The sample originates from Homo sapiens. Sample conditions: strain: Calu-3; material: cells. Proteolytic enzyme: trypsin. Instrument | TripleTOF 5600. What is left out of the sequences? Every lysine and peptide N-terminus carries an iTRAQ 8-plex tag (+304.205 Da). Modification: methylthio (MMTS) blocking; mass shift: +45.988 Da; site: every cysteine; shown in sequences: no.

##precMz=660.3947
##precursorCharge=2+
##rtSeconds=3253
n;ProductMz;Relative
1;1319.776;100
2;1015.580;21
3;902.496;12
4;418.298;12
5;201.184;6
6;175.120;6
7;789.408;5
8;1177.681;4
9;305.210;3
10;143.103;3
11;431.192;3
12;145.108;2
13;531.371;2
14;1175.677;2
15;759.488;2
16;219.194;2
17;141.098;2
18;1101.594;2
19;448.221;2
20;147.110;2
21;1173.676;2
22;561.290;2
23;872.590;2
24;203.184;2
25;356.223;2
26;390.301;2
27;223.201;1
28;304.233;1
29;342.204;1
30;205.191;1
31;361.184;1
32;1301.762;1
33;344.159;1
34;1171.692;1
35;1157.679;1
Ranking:
1) LLEVLSGER - low, 50%
2) LLEVISGER - low, 50%
The sequence fits with Ile and with Leu.
Measured neutral mass: 1318.775 Da
Peak labels, assuming the first: 175.120 = y(1), 342.204 = int LEV, 344.159 = y(3)-17, 361.184 = y(3), 390.301 = a(1), 418.298 = b(1), 431.192 = y(4)-17, 448.221 = y(4), 531.371 = b(2), 561.290 = y(5), 759.488 = b(4), 789.408 = y(7), 872.590 = b(5), 902.496 = y(8)